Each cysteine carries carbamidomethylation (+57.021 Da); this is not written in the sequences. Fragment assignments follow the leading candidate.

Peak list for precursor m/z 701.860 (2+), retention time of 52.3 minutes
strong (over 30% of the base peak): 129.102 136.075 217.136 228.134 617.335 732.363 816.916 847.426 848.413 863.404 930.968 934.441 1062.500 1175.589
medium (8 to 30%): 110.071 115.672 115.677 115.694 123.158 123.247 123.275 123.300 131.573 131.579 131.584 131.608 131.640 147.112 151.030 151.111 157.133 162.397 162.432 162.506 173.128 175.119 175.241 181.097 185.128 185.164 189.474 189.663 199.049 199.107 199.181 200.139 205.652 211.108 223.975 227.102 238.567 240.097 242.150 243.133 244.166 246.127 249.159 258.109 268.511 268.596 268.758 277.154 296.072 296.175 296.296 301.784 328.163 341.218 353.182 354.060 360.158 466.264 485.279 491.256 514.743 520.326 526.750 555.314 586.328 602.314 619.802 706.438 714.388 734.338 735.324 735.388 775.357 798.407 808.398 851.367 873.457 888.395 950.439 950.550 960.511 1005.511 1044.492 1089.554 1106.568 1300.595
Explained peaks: y1 +R (175.12); y7 (617.34); y8 +D (732.36); y9 +M (863.40); y10 +A (934.44); y11 +Q (1062.50); y12 +I (1175.59); b2 +IN (228.13); b3 +I (341.22); y5-H2O (485.28); y11-H2O (1044.49); b2-NH3 (211.11); a2 (200.14)
Possible identities:
- INIQAMDGGGLSAR	0.99
Mods: none; Chemical formula: C57H99N19O20S; Calculated mass: 1401.7034 Da; Stretches of unproven order: I1-N2, G8-A13

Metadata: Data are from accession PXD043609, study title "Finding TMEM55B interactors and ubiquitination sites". The sample material stems from Homo sapiens. Experimental condition: strain: U2OS; material: cells; genotype: overexpression of TMEM55B-GFP; extract: GFP immunoprecipitation, gel bands. Proteins were proteolysed with trypsin. Spectra from Orbitrap Fusion Lumos, fragmentation method HCD.